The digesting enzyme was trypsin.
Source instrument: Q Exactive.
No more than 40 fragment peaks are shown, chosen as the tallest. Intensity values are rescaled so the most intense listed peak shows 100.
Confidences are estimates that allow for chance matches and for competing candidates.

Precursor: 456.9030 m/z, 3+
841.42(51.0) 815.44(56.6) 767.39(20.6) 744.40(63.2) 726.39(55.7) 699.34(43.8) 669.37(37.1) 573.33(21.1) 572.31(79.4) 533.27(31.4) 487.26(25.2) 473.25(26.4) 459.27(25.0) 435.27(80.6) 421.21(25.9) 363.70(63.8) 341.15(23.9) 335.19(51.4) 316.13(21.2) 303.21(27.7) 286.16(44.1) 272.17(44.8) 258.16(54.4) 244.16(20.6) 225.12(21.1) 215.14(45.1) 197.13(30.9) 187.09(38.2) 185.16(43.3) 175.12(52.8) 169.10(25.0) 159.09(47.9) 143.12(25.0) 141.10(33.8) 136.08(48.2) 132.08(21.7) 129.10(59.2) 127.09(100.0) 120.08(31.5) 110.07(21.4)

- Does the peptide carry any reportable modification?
  Yes, it carries deamidation on N8.

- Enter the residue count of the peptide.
  It contains 12 residues.

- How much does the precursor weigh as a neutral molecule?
  1367.687 Da. Working: subtract the proton mass 1.00728 from the m/z, then multiply by 3.

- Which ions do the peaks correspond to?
  175.12 = y1, 272.17 = y2, 572.31 = y5, 669.37 = y6, 335.19 = y6 2+, 726.39 = y7, 363.70 = y7 2+, 841.42 = y8, 421.21 = y8 2+, 286.16 = b2, 533.27 = y10-H2O 2+, 258.16 = a2, 159.09 = immonium W

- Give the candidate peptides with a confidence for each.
  VWELDGPN(+0.98)GKPR
Probability correct: 0.95

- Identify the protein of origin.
  Eukaryotic translation initiation factor 3 subunit I (TGGT1_289830, A0A125YIM0), residues 128 to 139.

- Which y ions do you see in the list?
  y1, y2, y5, y6, y7 and y8.

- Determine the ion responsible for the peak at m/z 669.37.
  m/z 669.37 is identified as y6, representing the last 6 residues (PNGKPR), charge 1+.